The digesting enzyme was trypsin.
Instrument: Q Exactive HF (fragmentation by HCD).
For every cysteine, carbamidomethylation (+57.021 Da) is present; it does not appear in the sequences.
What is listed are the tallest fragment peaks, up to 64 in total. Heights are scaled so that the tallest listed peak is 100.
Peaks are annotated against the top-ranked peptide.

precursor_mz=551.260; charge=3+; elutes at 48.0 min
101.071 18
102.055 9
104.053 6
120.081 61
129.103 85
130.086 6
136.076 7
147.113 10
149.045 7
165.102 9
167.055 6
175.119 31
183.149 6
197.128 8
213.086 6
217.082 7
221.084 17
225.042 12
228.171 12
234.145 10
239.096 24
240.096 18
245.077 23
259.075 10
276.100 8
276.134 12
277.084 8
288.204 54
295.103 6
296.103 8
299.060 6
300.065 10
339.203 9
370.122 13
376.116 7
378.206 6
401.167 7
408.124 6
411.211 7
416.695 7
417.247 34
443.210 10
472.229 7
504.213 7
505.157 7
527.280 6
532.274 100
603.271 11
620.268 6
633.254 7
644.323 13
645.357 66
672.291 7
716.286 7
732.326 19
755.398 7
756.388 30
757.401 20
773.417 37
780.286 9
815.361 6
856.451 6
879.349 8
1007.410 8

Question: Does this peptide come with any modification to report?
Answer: Yes, this peptide carries oxidation on M7.

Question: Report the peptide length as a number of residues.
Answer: 13 residues.

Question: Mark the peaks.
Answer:
m/z 532.274: y4
m/z 645.357: y5
m/z 288.204: y2
m/z 773.417: y6
m/z 417.247: y3
m/z 175.119: y1
m/z 756.388: y6-NH3
m/z 245.077: int. DE
m/z 732.326: b6
m/z 101.071: imm Q
m/z 228.171: b2
m/z 259.075: int. EM(+15.99)-H2O
m/z 102.055: imm E
m/z 1007.410: b8
m/z 277.084: int. EM(+15.99)
m/z 276.100: int. M(+15.99)Q
m/z 376.116: int. DEM
m/z 504.213: b8++
m/z 217.082: int. DE-CO
m/z 856.451: y7-CH4SO
m/z 104.053: imm M
m/z 815.361: b7-CH4SO
m/z 408.124: int. MEM(+15.99)
m/z 378.206: y6-H2O++

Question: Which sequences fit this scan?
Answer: VKDEMEM(+15.99)QLDELR - 98%

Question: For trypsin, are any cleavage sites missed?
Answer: No cut occurred after K2, so the count is 1.